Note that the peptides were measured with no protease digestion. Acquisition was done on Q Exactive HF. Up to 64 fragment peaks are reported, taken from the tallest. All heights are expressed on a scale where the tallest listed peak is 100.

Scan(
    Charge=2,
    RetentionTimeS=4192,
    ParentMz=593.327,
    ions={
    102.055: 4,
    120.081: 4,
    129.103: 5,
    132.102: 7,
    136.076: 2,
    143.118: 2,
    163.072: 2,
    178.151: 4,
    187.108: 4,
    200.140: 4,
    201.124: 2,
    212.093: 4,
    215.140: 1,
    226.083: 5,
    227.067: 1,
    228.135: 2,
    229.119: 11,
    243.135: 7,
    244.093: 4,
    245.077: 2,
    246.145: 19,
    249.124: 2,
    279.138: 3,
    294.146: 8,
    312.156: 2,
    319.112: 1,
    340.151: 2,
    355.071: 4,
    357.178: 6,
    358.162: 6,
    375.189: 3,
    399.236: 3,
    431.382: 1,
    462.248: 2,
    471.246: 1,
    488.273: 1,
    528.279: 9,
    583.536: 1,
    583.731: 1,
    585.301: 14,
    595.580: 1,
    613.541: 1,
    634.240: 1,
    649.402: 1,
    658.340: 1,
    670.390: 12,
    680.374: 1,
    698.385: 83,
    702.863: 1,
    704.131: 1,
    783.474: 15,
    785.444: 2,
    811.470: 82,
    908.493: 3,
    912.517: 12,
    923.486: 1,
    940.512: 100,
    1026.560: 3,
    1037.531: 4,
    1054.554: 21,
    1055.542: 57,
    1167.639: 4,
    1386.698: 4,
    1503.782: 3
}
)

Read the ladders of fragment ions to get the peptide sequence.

Precursor neutral mass is 1184.639 Da (m/z 593.327, charge state 2+).

y series, C-terminal residue first, counted from water plus a proton (19.018):
y1 132.102: +113.084 = L/I
y2 246.145: +114.043 = N
y3 375.189: +129.044 = E
y4 488.273: +113.084 = L/I
Taking the last y ion from MH+ leaves 697.37 = a gap, not read here

Stepping through the b ions from the N-terminus, beginning from a proton (1.007):
b(n) 399.236: +398.229 = a gap, not read here
b(n) 528.279: +129.043 = E
b(n) 585.301: +57.022 = G
b(n) 698.385: +113.084 = L/I
b(n) 811.470: +113.085 = L/I
b(n) 940.512: +129.042 = E
b(n) 1054.554: +114.042 = N
From: last b ion; to: whole peptide (MH+ - H2O); difference: 113.08 = L/I

Reading, N- to C-terminus: {398.229}EGLLENL (unresolved stretches are given as masses). Mass does not tell L from I, so L stands for either.

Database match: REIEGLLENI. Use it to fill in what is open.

REI weighs 398.228, for the gap of 398.229.
Its calculated mass is 1184.640 Da, and the precursor gives 1184.639.

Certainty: high
Assignments: Imm-E (102.055); y1 (132.102); internal-EI-CO (215.140); internal-EN-H2O (226.083); y2-H2O (228.135); y2-NH3 (229.119); internal-EI (243.135); internal-EN (244.093); y2 (246.145); y3-H2O (357.178); y3-NH3 (358.162); y3 (375.189); b3 (399.236); b8-NH3²⁺ (462.248); y4-NH3 (471.246); y4 (488.273); b4 (528.279); b5 (585.301); a6 (670.390); b6-H2O (680.374); b6 (698.385); a7 (783.474); b7 (811.470); a8 (912.517); b8-NH3 (923.486); b8 (940.512); a9 (1026.560); b9-NH3 (1037.531); b9 (1054.554)